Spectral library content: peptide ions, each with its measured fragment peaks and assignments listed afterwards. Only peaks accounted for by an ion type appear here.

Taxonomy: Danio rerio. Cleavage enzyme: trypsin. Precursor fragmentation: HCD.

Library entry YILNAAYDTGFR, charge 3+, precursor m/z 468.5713
> 158.093: 0.175 y1-NH3
> 175.119: 0.356 y1
> 186.088: 0.183 NA internal
> 207.114: 0.091 AY-CO internal
> 228.135: 0.344 LN internal
> 235.108: 0.490 AY internal
> 249.160: 0.759 a2
> 257.125: 0.139 NAA internal
> 277.155: 0.355 b2
> 279.098: 0.139 YD internal
> 299.172: 0.344 LNA internal
> 305.161: 0.095 y2-NH3
> 322.188: 0.084 y2
> 362.183: 0.093 y3-NH3
> 379.210: 0.427 y3
> 390.240: 0.090 b3
> 420.189: 0.091 NAAY internal
> 480.258: 1.000 y4
> 504.283: 0.141 b4
> 547.325: 0.098 a5
> 575.320: 0.252 b5
> 577.274: 0.421 y5-H2O
> 595.284: 0.814 y5
> 740.338: 0.516 y6-H2O
> 758.348: 0.644 y6
> 811.375: 0.181 y7-H2O
> 829.383: 0.088 y7
> 882.411: 0.164 y8-H2O
> 996.457: 0.104 y9-H2O
Reliability: 0.99

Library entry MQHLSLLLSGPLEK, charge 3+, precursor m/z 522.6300
> 155.082: 0.073 GP internal
> 173.129: 0.973 LS-CO internal
> 201.124: 0.315 LS internal
> 215.140: 0.162 LE-CO internal
> 242.114: 0.118 SGP internal
> 243.135: 0.174 LE internal
> 251.150: 0.110 HL internal
> 258.145: 0.139 y2-H2O
> 276.156: 0.158 y2
> 314.208: 0.092 LSL internal
> 355.198: 0.099 LSGP internal
> 397.166: 0.214 b3
> 486.294: 0.217 y4
> 510.249: 0.183 b4
> 543.315: 0.378 y5
> 579.272: 0.202 b5-H2O
> 597.280: 0.243 b5
> 630.347: 1.000 y6
> 682.372: 0.074 a6
> 692.354: 0.333 b6-H2O
> 710.367: 0.434 b6
> 743.431: 0.449 y7
> 823.452: 0.252 b7
Reliability: 0.99

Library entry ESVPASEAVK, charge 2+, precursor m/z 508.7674
> 129.103: 0.163 y1-H2O
> 130.087: 0.065 y1-NH3
> 147.113: 0.143 y1
> 189.088: 0.084 a2
> 199.072: 0.285 b2-H2O
> 217.083: 0.253 b2
> 256.130: 0.059 PAS internal
> 288.120: 0.075 ASE internal
> 298.141: 0.094 b3-H2O
> 317.220: 0.067 y3
> 351.196: 0.703 y7++
> 385.173: 0.080 PASE internal
> 456.210: 0.221 PASEA internal
> 533.294: 0.182 y5
> 555.277: 0.106 PASEAV internal
> 604.331: 0.229 y6
> 701.385: 1.000 y7
Reliability: 0.99

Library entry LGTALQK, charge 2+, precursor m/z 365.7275
> 84.045: 0.055 Imm-Q-NH3
> 84.081: 0.137 Imm-K-NH3
> 86.097: 1.000 Imm-L/I
> 101.071: 0.031 Imm-Q
> 129.103: 0.326 y1-H2O
> 130.087: 0.043 y1-NH3
> 143.118: 0.051 a2
> 147.113: 0.076 y1
> 171.113: 0.075 b2
> 212.104: 0.070 GTA-H2O internal
> 230.114: 0.033 GTA internal
> 242.151: 0.040 LQ internal
> 257.161: 0.048 y2-H2O
> 258.145: 0.096 y2-NH3
> 275.172: 0.081 y2
> 300.180: 0.053 y6-H2O++
> 315.203: 0.031 a4
> 325.188: 0.030 b4-H2O
> 343.199: 0.040 b4
> 388.256: 0.072 y3
> 459.293: 0.062 y4
> 560.341: 0.090 y5
> 599.353: 0.131 y6-H2O
> 617.363: 0.319 y6
Reliability: 0.99

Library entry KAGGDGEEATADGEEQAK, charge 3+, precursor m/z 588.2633
> 155.082: 0.136 AT-H2O internal
> 159.077: 0.081 GE-CO internal
> 173.093: 0.178 AT internal
> 187.072: 0.197 GE internal
> 200.140: 0.078 b2
> 218.150: 0.189 y2
> 258.109: 0.067 EQ internal
> 288.120: 0.067 TAD internal
> 302.099: 0.101 DGE internal
> 328.199: 0.073 y3-H2O
> 329.182: 0.095 y3-NH3
> 346.210: 0.111 y3
> 372.664: 0.071 b8++
> 429.210: 0.085 b5
> 457.243: 0.083 y4-H2O
> 458.706: 0.070 b10++
> 475.253: 0.223 y4
> 486.233: 0.109 b6
> 597.265: 0.085 b7-H2O
> 604.295: 0.106 y5
> 615.275: 0.524 b7
> 661.317: 0.711 y6
> 716.324: 0.078 a8
> 726.308: 0.106 b8-H2O
> 744.318: 0.763 b8
> 758.332: 0.066 y7-H2O
> 776.344: 1.000 y7
> 787.359: 0.090 a9
> 797.345: 0.071 b9-H2O
> 815.355: 0.515 b9
> 847.381: 0.604 y8
> 898.391: 0.279 b10-H2O
> 916.403: 0.123 b10
> 948.430: 0.273 y9
Reliability: 0.99

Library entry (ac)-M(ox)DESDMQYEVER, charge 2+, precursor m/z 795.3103
> 162.059: 0.088 a1
> 175.120: 0.571 y1
> 190.054: 1.000 b1
> 199.072: 0.105 ES-H2O internal
> 217.083: 0.268 ES internal
> 241.083: 0.078 b2-CH4SO
> 245.078: 0.798 DE internal
> 304.163: 0.485 y2
> 305.081: 0.294 b2
> 314.100: 0.088 DES-H2O internal
> 332.110: 0.157 DES internal
> 403.231: 0.501 y3
> 434.124: 0.099 b3
> 447.137: 0.175 DESD internal
> 532.274: 0.564 y4
> 636.184: 0.096 b5
> 695.338: 0.845 y5
> 805.386: 0.072 y6-H2O
> 806.369: 0.164 y6-NH3
> 823.397: 0.579 y6
> 954.438: 0.439 y7
> 1069.464: 0.358 y8
> 1156.497: 0.773 y9
> 1285.542: 0.141 y10
> 1400.567: 0.544 y11
Reliability: 0.99